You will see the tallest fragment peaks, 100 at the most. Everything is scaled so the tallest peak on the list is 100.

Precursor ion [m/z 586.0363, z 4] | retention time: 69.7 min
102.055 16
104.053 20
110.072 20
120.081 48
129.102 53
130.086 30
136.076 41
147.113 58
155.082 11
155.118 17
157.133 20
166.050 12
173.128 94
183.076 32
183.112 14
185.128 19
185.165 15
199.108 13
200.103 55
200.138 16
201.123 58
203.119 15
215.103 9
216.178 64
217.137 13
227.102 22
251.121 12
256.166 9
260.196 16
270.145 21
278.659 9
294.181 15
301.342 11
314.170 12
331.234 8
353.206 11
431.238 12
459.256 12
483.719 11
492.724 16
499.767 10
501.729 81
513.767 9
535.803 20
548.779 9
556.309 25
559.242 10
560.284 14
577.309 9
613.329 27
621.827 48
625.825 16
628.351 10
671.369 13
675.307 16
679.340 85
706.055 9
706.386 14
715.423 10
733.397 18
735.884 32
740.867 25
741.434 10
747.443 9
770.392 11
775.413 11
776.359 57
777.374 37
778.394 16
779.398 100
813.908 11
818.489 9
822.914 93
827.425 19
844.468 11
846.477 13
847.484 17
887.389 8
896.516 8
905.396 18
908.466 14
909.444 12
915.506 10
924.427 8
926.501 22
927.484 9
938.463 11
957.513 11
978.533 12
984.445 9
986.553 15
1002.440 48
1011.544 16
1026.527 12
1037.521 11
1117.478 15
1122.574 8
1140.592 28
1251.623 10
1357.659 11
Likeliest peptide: AQEDEARLLVVDPETDEHFK (confidence 0.99)
Modified residues: none | Elemental formula: C101H157N27O37 | Mass error: -3.1 ppm | Share of listed intensity explained: 30% | Bonds covered: 11 of 19 | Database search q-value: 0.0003 | Protein: Na(+)/H(+) exchange regulatory cofactor NHE-RF2 (Nherf2, Q9JHL1) | Protein positions: 218-237 | Species: Mus musculus | Observed mass: 2340.116 Da
Identified fragments:
102.055 → imm(E)
110.072 → imm(H)
120.081 → imm(F)
129.102 → y1-H2O+
130.086 → y1-NH3+
147.113 → y1+
183.076 → b2-NH3+
200.103 → b2+
294.181 → y2+
314.170 → int(VVD)
431.238 → y3+
492.724 → y8-H2O++
501.729 → y8++
513.767 → b9++
559.242 → y9++
560.284 → y4+
675.307 → y5+
776.359 → y6+
887.389 → y7-H2O+
905.396 → y7+
984.445 → y8-H2O+
1002.440 → y8+
1026.527 → b9+
1117.478 → y9+
Likely co-fragmented peptide: SLYRNVLMYGPPGTGK, charge 3, m/z 584.98; its peaks: b2+ 201.123, y5+ 459.256, y6+ 556.309, y7+ 613.329, b6+ 733.397, b7+ 846.477, b9+ 1140.592

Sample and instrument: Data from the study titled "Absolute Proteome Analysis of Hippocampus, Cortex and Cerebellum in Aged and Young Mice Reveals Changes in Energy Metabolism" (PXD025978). Origin (species): Mus musculus. Brain regions lysed in SDS; MED FASP digestion with LysC then trypsin without cysteine alkylation; LC-MS/MS on Q Exactive HF; MaxQuant analysis with total protein approach quantification. The sample: strain: C57BL/10J; extract: SDS lysate, MED FASP LysC and trypsin digest. Proteolytic enzyme: trypsin. Instrument used: Q Exactive HF. Fragmentation used: HCD.